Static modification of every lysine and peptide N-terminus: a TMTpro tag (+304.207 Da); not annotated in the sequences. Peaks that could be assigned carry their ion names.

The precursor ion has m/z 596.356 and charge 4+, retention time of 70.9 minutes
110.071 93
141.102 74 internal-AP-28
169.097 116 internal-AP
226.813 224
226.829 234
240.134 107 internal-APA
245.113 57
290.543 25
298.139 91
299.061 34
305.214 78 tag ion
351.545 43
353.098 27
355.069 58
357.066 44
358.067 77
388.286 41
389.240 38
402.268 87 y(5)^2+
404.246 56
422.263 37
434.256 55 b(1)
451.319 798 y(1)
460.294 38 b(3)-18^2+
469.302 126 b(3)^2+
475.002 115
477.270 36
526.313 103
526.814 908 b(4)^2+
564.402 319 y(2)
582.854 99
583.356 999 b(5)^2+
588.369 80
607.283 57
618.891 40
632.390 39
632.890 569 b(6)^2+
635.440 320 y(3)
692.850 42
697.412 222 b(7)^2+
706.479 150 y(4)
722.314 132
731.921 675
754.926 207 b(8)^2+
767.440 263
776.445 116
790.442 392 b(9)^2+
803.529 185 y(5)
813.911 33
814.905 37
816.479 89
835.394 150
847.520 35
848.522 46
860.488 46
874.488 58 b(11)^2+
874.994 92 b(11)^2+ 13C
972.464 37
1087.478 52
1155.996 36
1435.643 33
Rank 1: EAKDLVES[+27.9949]APAALK [very likely, 90%]
Matched intensity: 62% | Backbone bonds with an ion: 12 of 13 | Observed mass: 2381.395 Da | Order taken from the database: A2-K3

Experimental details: Proteins were digested with trypsin. Data were collected on Orbitrap Fusion Lumos.